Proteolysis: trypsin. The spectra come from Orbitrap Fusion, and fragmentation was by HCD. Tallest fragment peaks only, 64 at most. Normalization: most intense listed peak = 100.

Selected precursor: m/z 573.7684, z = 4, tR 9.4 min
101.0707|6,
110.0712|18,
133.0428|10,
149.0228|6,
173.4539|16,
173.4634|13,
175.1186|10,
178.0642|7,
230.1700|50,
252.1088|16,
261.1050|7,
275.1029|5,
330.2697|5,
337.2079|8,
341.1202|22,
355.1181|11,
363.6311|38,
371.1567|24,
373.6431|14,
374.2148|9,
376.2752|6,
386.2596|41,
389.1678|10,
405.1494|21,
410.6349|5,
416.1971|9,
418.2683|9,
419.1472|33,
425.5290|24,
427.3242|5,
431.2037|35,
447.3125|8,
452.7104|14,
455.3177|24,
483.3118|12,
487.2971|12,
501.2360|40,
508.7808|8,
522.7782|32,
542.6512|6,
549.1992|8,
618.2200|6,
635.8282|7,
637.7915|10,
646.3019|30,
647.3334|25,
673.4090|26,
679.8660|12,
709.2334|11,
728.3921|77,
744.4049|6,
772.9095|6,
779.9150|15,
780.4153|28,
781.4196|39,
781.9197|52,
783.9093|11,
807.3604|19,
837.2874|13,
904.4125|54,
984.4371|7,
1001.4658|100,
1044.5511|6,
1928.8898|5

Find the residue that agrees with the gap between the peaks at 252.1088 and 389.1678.
Observed difference: 137.0590. Matching residue: histidine (H). Residue mass: 137.0589.

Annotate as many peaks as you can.
  175.1186 y1 +R
  374.2148 y3 +QA
  487.2971 y4 +I
  647.3334 y5 +C(cam)
  807.3604 y6 +C(cam)
  904.4125 y7 +P
  452.7104 y7^2
  1001.4658 y8 +P
  501.2360 y8^2
  679.8660 y9^2 +K(tmt)
  728.3921 y10^2 +P
  252.1088 b2 +HN
  389.1678 b3 +H
  549.1992 b4 +C(cam)
  275.1029 b4^2
  709.2334 b5 +C(cam)
  355.1181 b5^2
  837.2874 b6 +Q
  419.1472 b6^2
  646.3019 b8^2 +PK(tmt)
  431.2037 b8^3
  984.4371 y8-NH3
  783.9093 y11-NH3^2
  371.1567 b3-H2O
  410.6349 b6-NH3^2
  637.7915 b8-NH3^2
  427.3242 internal PK(tmt)-CO
  455.3177 internal PK(tmt)
  101.0707 imm Q
  110.0712 imm H
  133.0428 imm C(cam)
  230.1700 whole tag

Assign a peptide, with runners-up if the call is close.
HNHC(cam)C(cam)QPK(tmt)PPC(cam)C(cam)IQAR (confidence 0.99)

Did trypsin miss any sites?
Zero missed sites.

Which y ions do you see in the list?
y1, y3, y4, y5, y6, y7, y8, y9 and y10.